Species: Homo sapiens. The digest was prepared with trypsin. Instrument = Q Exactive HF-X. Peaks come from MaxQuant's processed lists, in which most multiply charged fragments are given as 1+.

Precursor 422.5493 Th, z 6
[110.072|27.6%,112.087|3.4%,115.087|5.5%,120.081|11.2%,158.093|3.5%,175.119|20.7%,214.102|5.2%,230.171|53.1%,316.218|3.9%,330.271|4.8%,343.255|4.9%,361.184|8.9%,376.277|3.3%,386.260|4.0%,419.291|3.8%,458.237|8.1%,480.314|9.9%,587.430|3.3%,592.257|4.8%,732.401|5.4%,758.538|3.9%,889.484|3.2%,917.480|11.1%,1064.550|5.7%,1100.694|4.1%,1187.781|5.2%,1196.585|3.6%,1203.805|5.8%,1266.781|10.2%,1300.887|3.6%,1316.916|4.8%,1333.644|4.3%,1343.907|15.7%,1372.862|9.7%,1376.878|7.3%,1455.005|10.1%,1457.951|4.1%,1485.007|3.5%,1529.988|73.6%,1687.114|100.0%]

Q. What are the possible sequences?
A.
  (tmt)-LHHDGQFC(cam)HK(tmt)PC(cam)PPGER: near certain, 99%

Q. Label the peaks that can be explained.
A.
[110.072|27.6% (H immonium),112.087|3.4% (R-NH3 immonium),115.087|5.5% (unassigned),120.081|11.2% (F immonium),158.093|3.5% (y_1-NH3),175.119|20.7% (y_1),214.102|5.2% (unassigned),230.171|53.1% (intact tag),316.218|3.9% (unassigned),330.271|4.8% (unassigned),343.255|4.9% (b_1),361.184|8.9% (y_3),376.277|3.3% (unassigned),386.260|4.0% (unassigned),419.291|3.8% (unassigned),458.237|8.1% (y_4),480.314|9.9% (b_2),587.430|3.3% (unassigned),592.257|4.8% (unassigned),732.401|5.4% (b_4),758.538|3.9% (unassigned),889.484|3.2% (a_6),917.480|11.1% (b_6),1064.550|5.7% (b_7),1100.694|4.1% (unassigned),1187.781|5.2% (unassigned),1196.585|3.6% (unassigned),1203.805|5.8% (unassigned),1266.781|10.2% (unassigned),1300.887|3.6% (unassigned),1316.916|4.8% (unassigned),1333.644|4.3% (unassigned),1343.907|15.7% (unassigned),1372.862|9.7% (unassigned),1376.878|7.3% (unassigned),1455.005|10.1% (unassigned),1457.951|4.1% (unassigned),1485.007|3.5% (unassigned),1529.988|73.6% (unassigned),1687.114|100.0% (unassigned)]

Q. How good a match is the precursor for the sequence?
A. The calculated m/z is 422.5493, so the error is -0.1 ppm.

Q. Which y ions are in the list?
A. y1, y3 and y4.